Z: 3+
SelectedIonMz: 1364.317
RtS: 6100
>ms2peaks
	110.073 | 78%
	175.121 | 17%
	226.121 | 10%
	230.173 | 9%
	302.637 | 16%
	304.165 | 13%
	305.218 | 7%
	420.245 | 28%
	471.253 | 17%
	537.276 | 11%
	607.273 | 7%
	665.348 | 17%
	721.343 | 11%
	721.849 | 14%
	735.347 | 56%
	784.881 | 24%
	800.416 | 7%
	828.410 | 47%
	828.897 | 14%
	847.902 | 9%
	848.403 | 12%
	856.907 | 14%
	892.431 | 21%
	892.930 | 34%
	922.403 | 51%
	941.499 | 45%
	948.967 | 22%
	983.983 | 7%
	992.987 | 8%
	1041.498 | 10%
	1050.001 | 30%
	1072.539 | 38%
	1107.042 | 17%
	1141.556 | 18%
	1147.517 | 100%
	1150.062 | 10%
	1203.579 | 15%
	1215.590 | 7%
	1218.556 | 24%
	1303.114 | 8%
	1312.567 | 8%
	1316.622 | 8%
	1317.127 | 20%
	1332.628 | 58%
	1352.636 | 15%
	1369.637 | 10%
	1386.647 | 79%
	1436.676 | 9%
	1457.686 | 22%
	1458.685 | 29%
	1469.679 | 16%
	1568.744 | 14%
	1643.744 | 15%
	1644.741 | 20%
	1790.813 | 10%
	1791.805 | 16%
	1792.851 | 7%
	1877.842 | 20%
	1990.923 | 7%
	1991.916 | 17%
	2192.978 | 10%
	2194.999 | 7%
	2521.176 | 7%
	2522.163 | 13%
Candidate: (tmtpro)-DASSYLMMEHVSGALSDLSFGEAPAAPQPSMSSEER isolated at M+2
ID confidence: 99%
Modifications: a TMTpro tag on the N-terminus | Molecular formula: C167[13C]7H271N43[15N]2O62S3 | Monoisotopic mass: 4087.8774 Da | Backbone bonds with an ion: 24 of 35 | Protein match: Glycogenin-1 (Gyg1, Q9R062) | Position in protein: 269-304 | Taxon: Mus musculus
What each peak is:
- immonium H, 110.073
- y1, 175.121
- int(PQ), 226.121
- y2, 304.165
- whole tag, 305.218
- b1, 420.245
- y5, 607.273
- b4, 665.348
- b10^2, 735.347
- b11^2, 784.881
- a5, 800.416
- b5, 828.410
- b13-H2O^2, 847.902
- b13-H2O^2+i, 848.403
- b13^2, 856.907
- b14^2, 892.431
- b14^2+i, 892.930
- y8, 922.403
- b6, 941.499
- b15^2, 948.967
- b17^2, 1050.001
- b7, 1072.539
- y10, 1147.517
- b19^2, 1150.062
- b8, 1203.579
- y11, 1218.556
- b22^2, 1316.622
- b22^2+i, 1317.127
- b9, 1332.628
- y13, 1386.647
- y14, 1457.686
- y14+i, 1458.685
- b10, 1469.679
- b11, 1568.744
- y16, 1643.744
- y16+i, 1644.741
- y17, 1790.813
- y17+i, 1791.805
- y18, 1877.842
- y19, 1990.923
- y19+i, 1991.916
- y21, 2192.978
- y25, 2521.176
- y25+i, 2522.163

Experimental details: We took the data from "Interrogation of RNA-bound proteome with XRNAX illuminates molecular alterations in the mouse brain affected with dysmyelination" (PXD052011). Sample from Mus musculus. Conditions of this sample: material: whole brain. Cleaved with trypsin. The measurements used Q Exactive HF-X as the mass spectrometer and HCD for fragmentation.